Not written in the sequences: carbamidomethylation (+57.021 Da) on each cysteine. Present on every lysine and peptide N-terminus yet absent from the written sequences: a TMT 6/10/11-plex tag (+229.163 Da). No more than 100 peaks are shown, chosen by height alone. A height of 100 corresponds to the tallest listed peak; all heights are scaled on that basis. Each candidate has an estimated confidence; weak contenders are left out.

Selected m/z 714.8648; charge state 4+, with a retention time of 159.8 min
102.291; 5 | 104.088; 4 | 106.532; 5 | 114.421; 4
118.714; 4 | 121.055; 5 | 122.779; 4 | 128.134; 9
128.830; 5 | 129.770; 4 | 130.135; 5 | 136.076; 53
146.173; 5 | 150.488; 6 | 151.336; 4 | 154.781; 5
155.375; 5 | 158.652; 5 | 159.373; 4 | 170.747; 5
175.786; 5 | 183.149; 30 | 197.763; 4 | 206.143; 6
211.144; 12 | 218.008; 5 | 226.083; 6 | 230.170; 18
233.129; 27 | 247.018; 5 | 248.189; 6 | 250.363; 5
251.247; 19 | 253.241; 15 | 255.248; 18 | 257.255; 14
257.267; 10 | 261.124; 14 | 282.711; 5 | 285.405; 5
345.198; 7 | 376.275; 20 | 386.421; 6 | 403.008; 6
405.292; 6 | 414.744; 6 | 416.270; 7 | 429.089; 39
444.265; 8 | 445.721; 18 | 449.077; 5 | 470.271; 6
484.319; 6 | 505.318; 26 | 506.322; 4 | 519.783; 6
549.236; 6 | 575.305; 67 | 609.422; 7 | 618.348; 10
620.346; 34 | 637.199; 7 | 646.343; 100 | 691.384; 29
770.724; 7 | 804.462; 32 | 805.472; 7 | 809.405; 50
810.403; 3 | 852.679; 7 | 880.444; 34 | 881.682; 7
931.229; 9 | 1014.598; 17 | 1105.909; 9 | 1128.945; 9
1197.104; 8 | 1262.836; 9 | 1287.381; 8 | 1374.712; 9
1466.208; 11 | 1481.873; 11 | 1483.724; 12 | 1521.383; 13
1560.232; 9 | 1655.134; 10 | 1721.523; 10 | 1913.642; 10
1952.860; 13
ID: DVMAYANEGDSSLPYPIIADEK (0.99)
Mods: only the fixed ones; Precursor mass error: -0.1 ppm; Matched intensity: 55%; Bonds covered: 12 of 21; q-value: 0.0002; Source protein: Peroxiredoxin-6 (A0A3Q2E494); Neutral mass: 2855.430 Da
Interpreted peaks: 376.275 y1 | 505.318 y2 | 620.346 y3 | 691.384 y4 | 804.462 y5 | 1014.598 y7 | 345.198 b1 | 444.265 b2 | 575.305 b3 | 646.343 b4 | 809.405 b5 | 880.444 b6 | 416.270 a2 | 618.348 a4 | 183.149 int. LP-28 | 211.144 int. LP | 233.129 int. PY-28 | 261.124 int. PY | 136.076 immonium Y | 230.170 cleaved tag | 128.134 reporter | 130.135 reporter | 506.322 y2 isotope | 805.472 y5 isotope | 810.403 b5 isotope

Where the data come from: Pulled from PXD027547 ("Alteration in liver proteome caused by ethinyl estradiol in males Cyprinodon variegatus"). The sample comes from Cyprinodon variegatus. Sample details: run type: fraction series; material: liver; sex: male; TMT mix: 5 ethinyl estradiol 100 ng/L pools and 5 solvent control (DMSO) pools; time: 7 days exposure. The proteins underwent trypsin digestion. Instrument: LTQ Orbitrap Elite.